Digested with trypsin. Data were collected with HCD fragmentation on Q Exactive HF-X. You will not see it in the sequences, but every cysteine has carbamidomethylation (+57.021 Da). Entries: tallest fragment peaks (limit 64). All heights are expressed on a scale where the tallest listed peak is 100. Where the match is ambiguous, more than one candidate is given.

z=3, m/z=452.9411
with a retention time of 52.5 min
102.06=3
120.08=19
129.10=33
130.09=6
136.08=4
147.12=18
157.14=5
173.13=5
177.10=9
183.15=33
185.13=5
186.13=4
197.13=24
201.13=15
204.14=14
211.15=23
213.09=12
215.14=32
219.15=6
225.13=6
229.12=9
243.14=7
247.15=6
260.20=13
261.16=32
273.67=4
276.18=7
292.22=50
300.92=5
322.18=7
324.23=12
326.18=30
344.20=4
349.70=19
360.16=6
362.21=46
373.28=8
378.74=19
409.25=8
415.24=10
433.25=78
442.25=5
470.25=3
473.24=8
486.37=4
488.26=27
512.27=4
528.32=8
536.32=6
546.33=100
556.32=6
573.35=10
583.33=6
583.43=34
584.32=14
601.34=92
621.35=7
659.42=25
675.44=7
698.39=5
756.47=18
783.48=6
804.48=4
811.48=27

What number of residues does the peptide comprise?
13 residues.

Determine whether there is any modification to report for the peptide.
Modifications to report: none.

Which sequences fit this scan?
{"KFPDLPIIATGGK": "99%"}

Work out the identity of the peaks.
147.12: y1 | 204.14: y2 | 261.16: y3 | 362.21: y4 | 433.25: y5 | 546.33: y6 | 273.67: y6 2+ | 659.42: y7 | 756.47: y8 | 378.74: y8 2+ | 276.18: b2 | 488.26: b4 | 601.34: b5 | 698.39: b6 | 349.70: b6 2+ | 811.48: b7 | 129.10: y1-H2O | 130.09: y1-NH3 | 186.13: y2-H2O | 344.20: y4-H2O | 415.24: y5-H2O | 528.32: y6-H2O | 470.25: b4-H2O | 583.33: b5-H2O | 584.32: b5-NH3 | 573.35: a5 | 783.48: a7 | 157.14: internal IA-CO | 183.15: internal LP-CO | 185.13: internal IA | 201.13: internal DL-CO | 211.15: internal LP | 213.09: internal PD | 229.12: internal DL | 324.23: internal LPI | 326.18: internal PDL | 360.16: internal FPD | 473.24: internal FPDL | 536.32: internal PDLPI | 120.08: imm. F

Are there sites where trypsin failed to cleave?
1 left uncut: after K1.

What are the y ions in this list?
y1, y2, y3, y4, y5, y6, y7 and y8.

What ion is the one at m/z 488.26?
The ion at m/z 488.26 is b4, corresponding to the first 4 residues (KFPD), charge 1+.

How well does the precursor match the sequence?
Using the theoretical m/z of 452.9344, one obtains an error of +14.9 ppm.